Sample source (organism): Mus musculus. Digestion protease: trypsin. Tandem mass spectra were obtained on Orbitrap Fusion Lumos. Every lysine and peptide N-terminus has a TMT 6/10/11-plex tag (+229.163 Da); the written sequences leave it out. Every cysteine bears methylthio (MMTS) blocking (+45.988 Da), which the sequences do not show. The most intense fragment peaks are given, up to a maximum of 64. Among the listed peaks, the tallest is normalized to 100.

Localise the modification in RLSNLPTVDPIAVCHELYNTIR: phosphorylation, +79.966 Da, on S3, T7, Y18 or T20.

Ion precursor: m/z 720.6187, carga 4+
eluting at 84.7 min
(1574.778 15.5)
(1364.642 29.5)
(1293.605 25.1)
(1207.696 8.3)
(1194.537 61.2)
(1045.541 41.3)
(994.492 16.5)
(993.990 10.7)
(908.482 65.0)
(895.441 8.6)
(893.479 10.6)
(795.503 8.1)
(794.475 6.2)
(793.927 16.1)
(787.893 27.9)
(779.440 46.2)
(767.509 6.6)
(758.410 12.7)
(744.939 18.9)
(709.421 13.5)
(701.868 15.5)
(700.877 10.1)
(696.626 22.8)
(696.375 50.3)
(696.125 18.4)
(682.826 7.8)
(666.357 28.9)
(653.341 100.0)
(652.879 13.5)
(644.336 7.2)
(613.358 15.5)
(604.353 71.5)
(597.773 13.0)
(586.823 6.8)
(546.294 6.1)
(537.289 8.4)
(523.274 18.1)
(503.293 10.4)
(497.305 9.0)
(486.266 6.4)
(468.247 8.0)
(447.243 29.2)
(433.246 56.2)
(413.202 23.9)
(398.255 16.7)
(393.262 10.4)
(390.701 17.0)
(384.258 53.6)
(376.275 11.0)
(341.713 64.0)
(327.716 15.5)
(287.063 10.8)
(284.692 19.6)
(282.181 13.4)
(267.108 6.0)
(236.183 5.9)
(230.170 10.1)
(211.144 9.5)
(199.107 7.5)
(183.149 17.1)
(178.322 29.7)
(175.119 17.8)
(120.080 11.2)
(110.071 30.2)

b4(2+) at 390.701, b5(2+) at 447.243 and y17(2+) at 993.990 will fit S3 but will not fit T7. A fit to b9(2+) at 653.341, y7 at 908.482 and y9 at 1194.537 is obtained with S3 and not with Y18. b9(2+) at 653.341, y7 at 908.482 and y9 at 1194.537 will fit S3 but will not fit T20. The peptide is RLS[Phospho]NLPTVDPIAVCHELYNTIR; the site is S3.

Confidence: very high, 99%
Matched peaks: 110.07: immonium H; 175.12: y1; 183.15: int(LP-28); 199.11: int(PT); 211.14: int(LP); 230.17: tag ion; 267.11: int(HE); 282.18: int(PIA); 284.69: b3-98(2+); 287.06: int(CH); 341.71: b4-98(2+); 390.70: b4(2+); 398.26: b5-98(2+); 413.20: int(PTVD); 447.24: b5(2+); 486.27: y4-17; 497.31: b7-98(2+); 503.29: y4; 523.27: y8(2+); 537.29: b7-18(2+); 546.29: b7(2+); 586.82: b8-18(2+); 597.77: y9(2+); 604.35: b9-98(2+); 644.34: b9-18(2+); 652.88: b10-98(2+); 653.34: b9(2+); 666.36: b3; 682.83: y11(2+); 696.13: precursor-98(4+); 696.38: precursor-98(4+) 13C; 696.63: precursor-98(4+) 13C2; 701.87: b10(2+); 709.42: b11-98(2+); 744.94: b12-98(2+); 758.41: b11(2+); 779.44: y6; 787.89: y13(2+); 793.93: b12(2+); 794.48: b13-98(2+); 795.50: b5-98; 893.48: b5; 908.48: y7; 993.99: y17(2+); 994.49: y17(2+) 13C; 1045.54: y8; 1194.54: y9; 1207.70: b9-98; 1293.61: y10; 1364.64: y11; 1574.78: y13